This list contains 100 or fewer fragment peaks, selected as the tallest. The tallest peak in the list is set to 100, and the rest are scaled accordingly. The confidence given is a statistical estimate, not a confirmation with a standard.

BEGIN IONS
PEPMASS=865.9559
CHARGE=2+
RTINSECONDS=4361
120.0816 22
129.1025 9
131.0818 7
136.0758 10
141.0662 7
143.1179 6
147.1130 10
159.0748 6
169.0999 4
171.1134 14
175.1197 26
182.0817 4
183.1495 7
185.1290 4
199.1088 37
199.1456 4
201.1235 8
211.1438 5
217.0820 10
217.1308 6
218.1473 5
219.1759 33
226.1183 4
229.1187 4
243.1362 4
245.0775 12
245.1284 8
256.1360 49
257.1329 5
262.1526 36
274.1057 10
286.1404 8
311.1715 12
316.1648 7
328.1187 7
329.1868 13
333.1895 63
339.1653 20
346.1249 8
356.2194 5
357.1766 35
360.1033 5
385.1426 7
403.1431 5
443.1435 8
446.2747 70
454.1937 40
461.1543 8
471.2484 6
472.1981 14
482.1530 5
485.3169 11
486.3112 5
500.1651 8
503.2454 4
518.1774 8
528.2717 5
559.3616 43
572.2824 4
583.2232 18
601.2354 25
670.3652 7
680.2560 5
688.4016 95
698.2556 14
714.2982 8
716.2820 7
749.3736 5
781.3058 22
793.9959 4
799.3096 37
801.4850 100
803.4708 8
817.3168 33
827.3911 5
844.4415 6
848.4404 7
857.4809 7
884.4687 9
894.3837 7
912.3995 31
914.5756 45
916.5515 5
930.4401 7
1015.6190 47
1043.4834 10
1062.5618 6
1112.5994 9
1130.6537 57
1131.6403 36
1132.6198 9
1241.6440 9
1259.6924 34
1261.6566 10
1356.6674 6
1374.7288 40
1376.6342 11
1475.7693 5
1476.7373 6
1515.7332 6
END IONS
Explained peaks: 175.1197 -> y1 +R | 262.1526 -> y2 +S | 333.1895 -> y3 +A | 446.2747 -> y4 +L | 559.3616 -> y5 +I | 688.4016 -> y6 +E | 801.4850 -> y7 +I | 914.5756 -> y8 +L | 1015.6190 -> y9 +T | 1130.6537 -> y10 +D | 1259.6924 -> y11 +E | 1374.7288 -> y12 +D | 1475.7693 -> y13 +T | 199.1088 -> b2 +[+27.9949]-GL | 357.1766 -> b4 +GT | 472.1981 -> b5 +D | 716.2820 -> b7 +ED | 817.3168 -> b8 +T | 1043.4834 -> b10 +LI | 245.1284 -> y2-17 | 316.1648 -> y3-17 | 1515.7332 -> y14-17 | 339.1653 -> b4-18 | 454.1937 -> b5-18 | 698.2556 -> b7-18 | 799.3096 -> b8-18 | 912.3995 -> b9-18 | 171.1134 -> a2 | 185.1290 -> int(LA) | 217.0820 -> int(TD) | 243.1362 -> int(IE) | 245.0775 -> int(DE) | 274.1057 -> int(GTD) | 346.1249 -> int(TDE) | 356.2194 -> int(LIE) | 360.1033 -> int(DED) | 461.1543 -> int(TDED)
Best candidate: [+27.9949]-GLGTDEDTLIEILASR 75%

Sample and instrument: In terms of species, the sample is from Homo sapiens. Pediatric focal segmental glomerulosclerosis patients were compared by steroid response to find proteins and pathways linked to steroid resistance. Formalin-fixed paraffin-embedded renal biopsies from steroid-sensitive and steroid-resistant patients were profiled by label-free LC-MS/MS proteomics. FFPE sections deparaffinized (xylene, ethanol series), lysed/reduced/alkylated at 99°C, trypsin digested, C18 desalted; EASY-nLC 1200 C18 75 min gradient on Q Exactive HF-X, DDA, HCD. Recorded for this sample: material: kidney biopsy, formalin-fixed paraffin-embedded; clinical group: focal segmental glomerulosclerosis (children). The peptides result from digestion with trypsin. Dissociation method: HCD.